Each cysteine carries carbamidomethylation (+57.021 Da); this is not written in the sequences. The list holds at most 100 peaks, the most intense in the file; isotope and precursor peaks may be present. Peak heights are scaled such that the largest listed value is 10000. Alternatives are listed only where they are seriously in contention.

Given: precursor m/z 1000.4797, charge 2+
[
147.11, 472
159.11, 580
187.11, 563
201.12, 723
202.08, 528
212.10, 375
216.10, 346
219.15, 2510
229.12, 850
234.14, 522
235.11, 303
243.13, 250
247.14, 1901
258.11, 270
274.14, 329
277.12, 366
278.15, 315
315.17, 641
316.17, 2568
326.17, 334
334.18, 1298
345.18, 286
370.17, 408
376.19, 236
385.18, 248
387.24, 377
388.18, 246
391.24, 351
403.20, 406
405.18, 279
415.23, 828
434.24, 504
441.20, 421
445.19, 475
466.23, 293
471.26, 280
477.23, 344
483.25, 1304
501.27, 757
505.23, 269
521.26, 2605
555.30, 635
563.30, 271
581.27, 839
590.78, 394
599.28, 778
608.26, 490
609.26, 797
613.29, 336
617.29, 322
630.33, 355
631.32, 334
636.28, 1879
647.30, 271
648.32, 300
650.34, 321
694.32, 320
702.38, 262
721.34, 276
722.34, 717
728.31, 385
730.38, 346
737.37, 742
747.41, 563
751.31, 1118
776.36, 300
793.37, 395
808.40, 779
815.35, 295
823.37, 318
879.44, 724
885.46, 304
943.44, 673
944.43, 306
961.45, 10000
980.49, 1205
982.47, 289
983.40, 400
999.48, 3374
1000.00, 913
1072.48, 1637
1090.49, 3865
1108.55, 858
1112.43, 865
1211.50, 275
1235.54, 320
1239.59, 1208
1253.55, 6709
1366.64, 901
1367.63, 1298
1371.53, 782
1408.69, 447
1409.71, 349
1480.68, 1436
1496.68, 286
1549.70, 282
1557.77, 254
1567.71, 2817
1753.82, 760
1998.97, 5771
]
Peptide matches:
1. FVSVSNLYEPLDDGTESK 99%
Precursor mass error: +1.3 ppm
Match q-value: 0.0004
Source protein: Rab GDP dissociation inhibitor (NEMVEDRAFT_v1g194646, A7SXV1)
Location: 386-403
Species: Nematostella vectensis
Residues the ladder does not order: F1-V2, P10-L11, G14-E16
Annotated peaks: [(147.11, "y1"), (159.11, "VS-CO internal"), (187.11, "VS internal"), (201.12, "LD-CO internal"), (202.08, "SN internal"), (219.15, "a2"), (229.12, "LD internal"), (234.14, "y2"), (247.14, "b2"), (274.14, "SVS internal"), (315.17, "SNL internal"), (316.17, "b3-H2O"), (326.17, "PLD internal"), (334.18, "b3"), (345.18, "y3-H2O"), (388.18, "SVSN internal"), (415.23, "b4-H2O"), (441.20, "PLDD internal"), (521.26, "y5"), (617.29, "b6-NH3"), (636.28, "y6"), (730.38, "b7-NH3"), (747.41, "b7"), (751.31, "y7"), (943.44, "y9-H2O"), (961.45, "y9"), (1072.48, "y10-H2O"), (1090.49, "y10"), (1235.54, "y11-H2O"), (1253.55, "y11"), (1366.64, "y12"), (1480.68, "y13"), (1549.70, "y14-H2O"), (1567.71, "y14"), (1753.82, "y16")]

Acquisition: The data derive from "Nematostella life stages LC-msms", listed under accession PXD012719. Taxon: Nematostella vectensis. The digesting enzyme was trypsin. Spectra were acquired on Q Exactive. Multiply charged fragments may be listed at their singly charged m/z, since the data were charge-deconvoluted.